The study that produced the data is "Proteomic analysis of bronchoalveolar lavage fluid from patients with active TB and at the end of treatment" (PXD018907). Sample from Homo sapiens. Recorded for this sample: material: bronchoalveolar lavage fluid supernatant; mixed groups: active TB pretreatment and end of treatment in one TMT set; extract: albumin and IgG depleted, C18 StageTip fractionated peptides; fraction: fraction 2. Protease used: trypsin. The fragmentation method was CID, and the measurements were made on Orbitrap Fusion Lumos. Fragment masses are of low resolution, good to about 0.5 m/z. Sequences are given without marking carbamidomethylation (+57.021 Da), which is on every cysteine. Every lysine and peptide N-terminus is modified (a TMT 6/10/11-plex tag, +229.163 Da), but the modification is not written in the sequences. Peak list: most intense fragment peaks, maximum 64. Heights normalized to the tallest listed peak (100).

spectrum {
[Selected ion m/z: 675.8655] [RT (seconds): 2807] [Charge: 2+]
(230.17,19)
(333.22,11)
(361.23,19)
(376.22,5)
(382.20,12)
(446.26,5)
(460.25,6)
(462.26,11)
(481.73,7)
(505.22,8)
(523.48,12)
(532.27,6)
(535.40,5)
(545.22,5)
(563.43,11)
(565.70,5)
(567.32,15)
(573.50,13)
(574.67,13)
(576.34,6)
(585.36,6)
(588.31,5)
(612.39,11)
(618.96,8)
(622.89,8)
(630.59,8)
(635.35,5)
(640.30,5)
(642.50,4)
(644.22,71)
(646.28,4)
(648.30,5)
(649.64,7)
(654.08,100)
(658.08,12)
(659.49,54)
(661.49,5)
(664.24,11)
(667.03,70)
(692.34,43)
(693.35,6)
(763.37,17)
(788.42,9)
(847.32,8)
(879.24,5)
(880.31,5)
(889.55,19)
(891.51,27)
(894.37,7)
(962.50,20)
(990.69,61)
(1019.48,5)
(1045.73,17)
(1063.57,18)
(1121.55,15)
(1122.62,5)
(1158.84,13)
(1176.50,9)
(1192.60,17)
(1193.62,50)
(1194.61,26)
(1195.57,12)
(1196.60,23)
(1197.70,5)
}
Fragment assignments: 460.25 y4; 588.31 y5 +Q; 659.49 y6 +A; 788.42 y7 +E; 889.55 y8 +T; 990.69 y9 +T; 361.23 b1 +M; 462.26 b2 +T; 563.43 b3 +T; 692.34 b4 +E; 763.37 b5 +A; 891.51 b6 +Q; 962.50 b7 +A; 1063.57 b8 +T; 545.22 b3-H2O; 333.22 a1; 535.40 a3; 667.03 p-H2O++; 693.35 b4 iso1
Possible sequences: {"MTTEAQATIR": "very high, 99%"}
Molecular formula: C53[13C]4H100N15[15N]O19S
Calculated monoisotopic mass: 1349.7176 Da
Error: -0.8 ppm
Intensity explained: 40%
Bonds covered: 8 of 9
Source protein: BPI fold-containing family B member 1 (BPIFB1, Q8TDL5)
Protein positions: 133-142
Species: Homo sapiens
Termini: one end was not made by the enzyme
Residues whose order the peaks leave open: I9-R10